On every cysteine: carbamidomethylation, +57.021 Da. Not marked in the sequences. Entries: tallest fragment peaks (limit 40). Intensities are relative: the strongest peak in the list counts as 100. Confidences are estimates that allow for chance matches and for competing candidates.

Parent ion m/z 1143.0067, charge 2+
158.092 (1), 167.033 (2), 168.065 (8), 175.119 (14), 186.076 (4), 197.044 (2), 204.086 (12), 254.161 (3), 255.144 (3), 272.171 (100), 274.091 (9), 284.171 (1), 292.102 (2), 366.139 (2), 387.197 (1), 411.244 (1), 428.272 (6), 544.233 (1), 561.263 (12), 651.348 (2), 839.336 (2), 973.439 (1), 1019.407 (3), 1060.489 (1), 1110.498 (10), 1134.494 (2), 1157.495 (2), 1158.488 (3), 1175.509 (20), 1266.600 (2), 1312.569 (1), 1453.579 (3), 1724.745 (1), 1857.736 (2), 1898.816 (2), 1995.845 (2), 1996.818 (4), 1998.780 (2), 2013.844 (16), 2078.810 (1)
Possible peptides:
1. RSTTDCGGPKDHPLTCDDPR [high, 90%]
Modified residues: only the fixed ones; Calculated mass: 2283.9961 Da; Mass error: +1.2 ppm; Explained intensity: 75%; Bond coverage: 7 of 19; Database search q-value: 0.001; Order not shown by the fragments: R1-D5, C6-K10, P13-D17
Labelled peaks: y(1) 175.119, y(2) 272.171, y(3) 387.197, y(8) 973.439, y(9) 1110.498, y(15) 1724.745, b(5) 561.263, b(10) 1060.489, b(11) 1175.509, b(12) 1312.569, b(17) 1898.816, b(18) 2013.844, y(1)-17 158.092, y(2)-18 254.161, y(2)-17 255.144, b(5)-17 544.233, b(11)-18 1157.495, b(11)-17 1158.488, b(18)-17 1996.818, prec-17^2 1134.494

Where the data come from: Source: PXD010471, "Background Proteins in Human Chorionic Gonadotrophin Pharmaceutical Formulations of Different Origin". Source organism: Homo sapiens. Digestion: trypsin. The fragmentation method was HCD, and the measurements were made on Q Exactive.